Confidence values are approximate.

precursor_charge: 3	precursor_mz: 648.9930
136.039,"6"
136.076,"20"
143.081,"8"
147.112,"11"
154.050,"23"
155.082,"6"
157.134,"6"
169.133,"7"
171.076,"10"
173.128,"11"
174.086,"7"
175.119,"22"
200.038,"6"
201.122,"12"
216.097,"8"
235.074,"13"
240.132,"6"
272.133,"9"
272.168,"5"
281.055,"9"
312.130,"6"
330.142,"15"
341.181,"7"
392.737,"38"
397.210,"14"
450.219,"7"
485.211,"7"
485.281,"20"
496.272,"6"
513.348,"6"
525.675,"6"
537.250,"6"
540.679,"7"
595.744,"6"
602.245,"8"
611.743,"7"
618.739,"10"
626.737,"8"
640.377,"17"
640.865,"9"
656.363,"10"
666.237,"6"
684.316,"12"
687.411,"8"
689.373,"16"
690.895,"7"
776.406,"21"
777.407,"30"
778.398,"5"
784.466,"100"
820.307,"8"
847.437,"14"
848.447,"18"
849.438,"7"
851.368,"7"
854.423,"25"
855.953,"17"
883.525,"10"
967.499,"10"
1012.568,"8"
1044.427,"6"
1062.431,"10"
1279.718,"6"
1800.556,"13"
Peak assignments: 147.112 is y1, 171.076 is b2-CH4SO, 216.097 is int. GTG, 235.074 is b2, 392.737 is y7++, 397.210 is int. PGLE, 496.272 is int. PGLEV, 513.348 is y4, 640.377 is y12++, 666.237 is b7, 687.411 is y6, 690.895 is y13++, 784.466 is y7, 820.307 is b9, 847.437 is y17-NH3++, 855.953 is y17++, 883.525 is y8, 1012.568 is y9, 1044.427 is b11-H2O, 1062.431 is b11, 1279.718 is y12
Sequence: SM[Oxidation]GTGDTPGLEVPSSPLRK [0.99]
Modifications: oxidation on M2; Formula: C81H137N23O30S; Error: -2.6 ppm; Explained intensity: 41%; Backbone bonds with an ion: 10 of 18; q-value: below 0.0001; Source protein: Zinc finger C3HC-type protein 1 (ZC3HC1, Q86WB0); Protein's organism: Homo sapiens; Measured neutral mass: 1943.957 Da

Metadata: The sample was sourced from Homo sapiens. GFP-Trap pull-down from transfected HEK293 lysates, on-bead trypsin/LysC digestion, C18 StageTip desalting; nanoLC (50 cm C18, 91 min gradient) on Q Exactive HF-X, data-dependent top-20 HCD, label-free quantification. Sample conditions: strain: HEK293; material: cell lysate; extract: GFP-Trap affinity pull-down. The protein sample was treated with trypsin for digestion. Instrument: Q Exactive HF-X (fragmentation by HCD).